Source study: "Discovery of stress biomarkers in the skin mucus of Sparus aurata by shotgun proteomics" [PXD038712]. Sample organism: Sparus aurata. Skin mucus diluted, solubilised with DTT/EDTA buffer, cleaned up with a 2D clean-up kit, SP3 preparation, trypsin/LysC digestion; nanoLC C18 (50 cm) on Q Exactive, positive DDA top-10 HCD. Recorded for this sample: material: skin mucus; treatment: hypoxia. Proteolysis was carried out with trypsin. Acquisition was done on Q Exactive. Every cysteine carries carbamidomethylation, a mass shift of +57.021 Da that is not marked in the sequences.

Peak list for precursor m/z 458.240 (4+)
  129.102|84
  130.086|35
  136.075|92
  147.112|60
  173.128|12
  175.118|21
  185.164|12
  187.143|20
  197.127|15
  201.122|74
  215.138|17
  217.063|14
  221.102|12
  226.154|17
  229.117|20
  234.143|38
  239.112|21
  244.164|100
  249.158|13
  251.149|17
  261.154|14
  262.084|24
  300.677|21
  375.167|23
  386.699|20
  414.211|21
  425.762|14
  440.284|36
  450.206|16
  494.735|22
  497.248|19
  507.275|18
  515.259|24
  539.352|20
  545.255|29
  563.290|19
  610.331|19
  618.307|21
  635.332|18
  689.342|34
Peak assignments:
| m/z | ion |
|---|---|
| 147.11 | y1 +K |
| 234.14 | y2 +S |
| 507.28 | y5 +SSV |
| 635.33 | y6 +Q |
| 386.70 | y7++ +H |
| 494.74 | y9++ +SE |
| 545.26 | y10++ +T |
| 414.21 | b3 +YIH |
| 515.26 | b4 +T |
| 129.10 | y1-H2O |
| 130.09 | y1-NH3 |
| 618.31 | y6-NH3 |
| 497.25 | b4-H2O |
| 610.33 | b5-H2O |
| 249.16 | a2 |
| 136.08 | imm(Y) |
Peptide candidates:
1) YIHTLLTSEHQSSVSK	very strong, 99%
Elemental formula: C80H128N22O27
Monoisotopic mass: 1828.9319 Da
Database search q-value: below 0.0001
From protein: Ecm29 proteasome adaptor and scaffold (ECPAS, A0A671YEI5)
Residues: 624-639
Species: Sparus aurata
Residues the ladder does not order: Y1-H3, S8-E9, S12-V14